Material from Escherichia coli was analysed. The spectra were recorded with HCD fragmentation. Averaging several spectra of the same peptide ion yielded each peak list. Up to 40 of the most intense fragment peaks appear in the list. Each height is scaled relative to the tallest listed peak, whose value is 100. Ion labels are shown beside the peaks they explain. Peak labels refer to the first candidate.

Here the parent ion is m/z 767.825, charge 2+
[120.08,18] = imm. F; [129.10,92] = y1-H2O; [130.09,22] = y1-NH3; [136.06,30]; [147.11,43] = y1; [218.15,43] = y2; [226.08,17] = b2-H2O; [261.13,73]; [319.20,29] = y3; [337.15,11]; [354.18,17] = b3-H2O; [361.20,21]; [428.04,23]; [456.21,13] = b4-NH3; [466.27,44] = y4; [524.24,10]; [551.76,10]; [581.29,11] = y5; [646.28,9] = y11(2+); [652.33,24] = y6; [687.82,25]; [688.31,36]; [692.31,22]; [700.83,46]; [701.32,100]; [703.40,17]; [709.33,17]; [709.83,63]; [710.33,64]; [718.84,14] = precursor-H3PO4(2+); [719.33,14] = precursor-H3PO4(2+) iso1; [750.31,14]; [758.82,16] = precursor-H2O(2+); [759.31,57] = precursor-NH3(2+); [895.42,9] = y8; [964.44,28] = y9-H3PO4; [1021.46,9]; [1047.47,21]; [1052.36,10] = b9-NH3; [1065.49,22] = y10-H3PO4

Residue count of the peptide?
Number of residues: 13.

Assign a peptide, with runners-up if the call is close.
1. QDKTS(ph)QDADFTAK - fairly high

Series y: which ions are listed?
y1, y2, y3, y4, y5, y6, y8 and y11.

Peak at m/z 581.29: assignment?
Ion y5 is the peak at m/z 581.29: the last 5 residues (DFTAK), charge 1+.

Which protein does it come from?
Sec-independent protein translocase protein TatA (tatA, P69428), residues 50 to 62.